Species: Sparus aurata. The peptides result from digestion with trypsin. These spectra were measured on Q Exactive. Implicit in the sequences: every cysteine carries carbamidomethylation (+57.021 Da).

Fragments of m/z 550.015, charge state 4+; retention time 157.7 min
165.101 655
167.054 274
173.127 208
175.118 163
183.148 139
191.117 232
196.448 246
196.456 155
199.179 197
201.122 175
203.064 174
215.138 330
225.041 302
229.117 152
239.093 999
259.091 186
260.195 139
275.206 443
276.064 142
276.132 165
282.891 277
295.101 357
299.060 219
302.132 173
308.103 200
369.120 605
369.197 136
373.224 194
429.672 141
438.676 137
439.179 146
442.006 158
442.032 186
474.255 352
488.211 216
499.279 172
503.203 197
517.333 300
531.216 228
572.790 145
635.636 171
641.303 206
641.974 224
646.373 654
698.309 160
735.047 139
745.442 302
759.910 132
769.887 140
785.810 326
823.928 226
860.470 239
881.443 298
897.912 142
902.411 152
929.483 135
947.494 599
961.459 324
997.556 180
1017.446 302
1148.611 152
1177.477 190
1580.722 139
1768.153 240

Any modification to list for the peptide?
No.

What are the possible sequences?
* GAFCDDDRITVSDVEEIKK, high

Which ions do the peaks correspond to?
646.373 -> y5; 947.494 -> y8; 275.206 -> y2; 474.255 -> y8++; 961.459 -> y16++; 745.442 -> y6; 1017.446 -> b18-NH3++; 517.333 -> y4; 881.443 -> y15++; 860.470 -> y7; 823.928 -> y14++; 641.303 -> y16+++; 373.224 -> y6++; 302.132 -> internal VSD; 276.132 -> b3; 929.483 -> y8-H2O